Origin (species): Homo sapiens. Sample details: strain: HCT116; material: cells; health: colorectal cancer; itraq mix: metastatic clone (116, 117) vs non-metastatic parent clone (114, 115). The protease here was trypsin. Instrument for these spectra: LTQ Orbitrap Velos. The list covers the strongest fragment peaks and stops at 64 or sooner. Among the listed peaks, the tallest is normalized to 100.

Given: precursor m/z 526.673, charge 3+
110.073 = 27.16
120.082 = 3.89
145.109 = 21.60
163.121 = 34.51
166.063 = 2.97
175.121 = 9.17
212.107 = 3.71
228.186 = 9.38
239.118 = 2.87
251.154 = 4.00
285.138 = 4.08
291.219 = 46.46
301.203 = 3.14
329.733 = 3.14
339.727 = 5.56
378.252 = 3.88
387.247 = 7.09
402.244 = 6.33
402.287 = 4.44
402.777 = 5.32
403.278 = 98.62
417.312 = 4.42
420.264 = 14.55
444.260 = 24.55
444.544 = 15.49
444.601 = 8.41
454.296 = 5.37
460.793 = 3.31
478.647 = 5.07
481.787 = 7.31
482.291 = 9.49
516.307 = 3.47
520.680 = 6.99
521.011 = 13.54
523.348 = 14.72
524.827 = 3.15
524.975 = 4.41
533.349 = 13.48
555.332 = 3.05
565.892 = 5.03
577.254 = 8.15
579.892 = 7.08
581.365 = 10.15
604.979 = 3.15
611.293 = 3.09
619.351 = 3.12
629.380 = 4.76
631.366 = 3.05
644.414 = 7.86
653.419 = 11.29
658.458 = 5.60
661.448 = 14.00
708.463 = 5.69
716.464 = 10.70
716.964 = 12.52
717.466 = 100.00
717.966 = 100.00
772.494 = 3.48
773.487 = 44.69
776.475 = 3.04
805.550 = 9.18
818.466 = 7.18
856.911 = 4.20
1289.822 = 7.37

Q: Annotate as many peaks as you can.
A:
403.278 → y4(2+)
291.219 → y1
773.487 → b4
523.348 → b5(2+)
420.264 → y2
521.011 → p-17(3+)
533.349 → y3
581.365 → y7(2+)
805.550 → y4
644.414 → b7(2+)
387.247 → b4(2+)
579.892 → b6(2+)
520.680 → p-18(3+)
658.458 → b3
629.380 → internal LQDK[+144.1021]
417.312 → b1
516.307 → y6-17(2+)
460.793 → y5(2+)
524.827 → y6(2+)
329.733 → b3(2+)

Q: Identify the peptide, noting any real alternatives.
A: [+144.1021]-K[+144.1021]LQDK[+144.1021]IEK[+144.1021] 98%

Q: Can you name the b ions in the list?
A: b1, b3, b4, b5, b6 and b7.

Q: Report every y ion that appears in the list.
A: y1, y2, y3, y4, y5, y6 and y7.